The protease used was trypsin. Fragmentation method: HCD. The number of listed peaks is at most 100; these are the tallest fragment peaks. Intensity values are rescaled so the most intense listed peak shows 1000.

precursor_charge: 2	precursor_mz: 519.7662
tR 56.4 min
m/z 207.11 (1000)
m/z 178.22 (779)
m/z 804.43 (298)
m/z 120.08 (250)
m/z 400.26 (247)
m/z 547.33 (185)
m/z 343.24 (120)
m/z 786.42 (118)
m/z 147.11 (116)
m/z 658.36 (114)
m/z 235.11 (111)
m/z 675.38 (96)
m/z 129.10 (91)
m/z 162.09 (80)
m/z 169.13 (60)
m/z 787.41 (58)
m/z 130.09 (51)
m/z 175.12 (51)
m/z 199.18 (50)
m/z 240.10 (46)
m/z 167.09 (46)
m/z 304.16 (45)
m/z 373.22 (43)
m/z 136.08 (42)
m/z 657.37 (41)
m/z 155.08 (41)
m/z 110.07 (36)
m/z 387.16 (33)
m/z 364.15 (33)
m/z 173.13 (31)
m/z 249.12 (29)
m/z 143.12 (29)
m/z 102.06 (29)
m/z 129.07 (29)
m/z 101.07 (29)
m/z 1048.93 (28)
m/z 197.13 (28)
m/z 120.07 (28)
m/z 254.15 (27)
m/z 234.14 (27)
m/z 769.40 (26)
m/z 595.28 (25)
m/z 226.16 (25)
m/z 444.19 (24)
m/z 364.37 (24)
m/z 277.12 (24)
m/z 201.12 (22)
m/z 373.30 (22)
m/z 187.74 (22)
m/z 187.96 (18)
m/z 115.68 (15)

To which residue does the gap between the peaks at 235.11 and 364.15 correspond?
The match is glutamate (E): gap 129.04, residue mass 129.04.

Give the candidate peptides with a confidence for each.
{"SFEQFGPVK": "99%"}

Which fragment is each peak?
- a2, 207.11
- y7, 804.43
- Imm-F, 120.08
- y4, 400.26
- y5, 547.33
- y3, 343.24
- y7-H2O, 786.42
- y1, 147.11
- y6-NH3, 658.36
- b2, 235.11
- y6, 675.38
- y1-H2O, 129.10
- internal PV-CO, 169.13
- y1-NH3, 130.09
- internal GP, 155.08
- b3, 364.15
- internal FE-CO, 249.12
- Imm-E, 102.06
- Imm-Q, 101.07
- internal PV, 197.13
- internal GPV, 254.15
- internal FE, 277.12